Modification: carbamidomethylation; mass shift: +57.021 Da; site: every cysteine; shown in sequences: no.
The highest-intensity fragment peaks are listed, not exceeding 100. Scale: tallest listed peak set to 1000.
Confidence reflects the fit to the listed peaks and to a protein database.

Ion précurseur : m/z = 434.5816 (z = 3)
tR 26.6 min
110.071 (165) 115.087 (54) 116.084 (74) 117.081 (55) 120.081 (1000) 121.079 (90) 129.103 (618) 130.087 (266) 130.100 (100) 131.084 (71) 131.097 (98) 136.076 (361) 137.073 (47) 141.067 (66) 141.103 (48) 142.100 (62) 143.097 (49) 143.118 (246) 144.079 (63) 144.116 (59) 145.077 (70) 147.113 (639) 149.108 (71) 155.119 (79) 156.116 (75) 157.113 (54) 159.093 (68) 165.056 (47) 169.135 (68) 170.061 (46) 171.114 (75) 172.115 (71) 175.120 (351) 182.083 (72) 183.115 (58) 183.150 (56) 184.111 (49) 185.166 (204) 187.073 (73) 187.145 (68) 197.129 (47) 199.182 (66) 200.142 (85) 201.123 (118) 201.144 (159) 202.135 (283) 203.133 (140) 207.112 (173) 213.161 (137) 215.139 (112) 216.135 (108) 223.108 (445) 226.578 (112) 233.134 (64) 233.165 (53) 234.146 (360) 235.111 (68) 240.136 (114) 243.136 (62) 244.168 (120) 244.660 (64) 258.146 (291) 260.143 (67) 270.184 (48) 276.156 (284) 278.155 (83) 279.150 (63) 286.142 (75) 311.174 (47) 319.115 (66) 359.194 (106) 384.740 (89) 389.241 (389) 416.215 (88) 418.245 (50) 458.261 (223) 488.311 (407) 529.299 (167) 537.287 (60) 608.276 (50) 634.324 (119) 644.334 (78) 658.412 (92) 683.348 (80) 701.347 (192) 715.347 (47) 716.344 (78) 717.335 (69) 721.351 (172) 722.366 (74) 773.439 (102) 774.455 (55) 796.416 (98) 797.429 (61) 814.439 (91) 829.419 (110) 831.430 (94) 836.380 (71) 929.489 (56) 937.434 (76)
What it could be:
- KTEVADGLVLEK - very high
Calculated monoisotopic mass: 1300.7238 Da
Error: -0.7 ppm
Share of listed intensity explained: 33%
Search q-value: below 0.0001
Measured neutral mass: 1300.723 Da
Residues the ladder does not order: K1-E3
Interpreted peaks:
ion	m/z
y1-H2O	129.103
y1-NH3	130.087
y1	147.113
y4++	244.660
y2-H2O	258.146
internal GLV	270.184
y2	276.156
internal VAD	286.142
b3	359.194
y3	389.241
b4	458.261
y4	488.311
b5	529.299
b6	644.334
y6	658.412
b7-H2O	683.348
b7	701.347
y7	773.439
b8-H2O	796.416
b8	814.439

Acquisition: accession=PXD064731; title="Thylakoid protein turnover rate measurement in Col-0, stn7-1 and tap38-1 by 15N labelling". In terms of species, the sample is from Arabidopsis thaliana. Sample details: strain: Col-0; genotype: wild type; treatment: 15N metabolic labelling. enzyme=trypsin. Peptides were fragmented with HCD and the spectra were recorded on Orbitrap Exploris 240.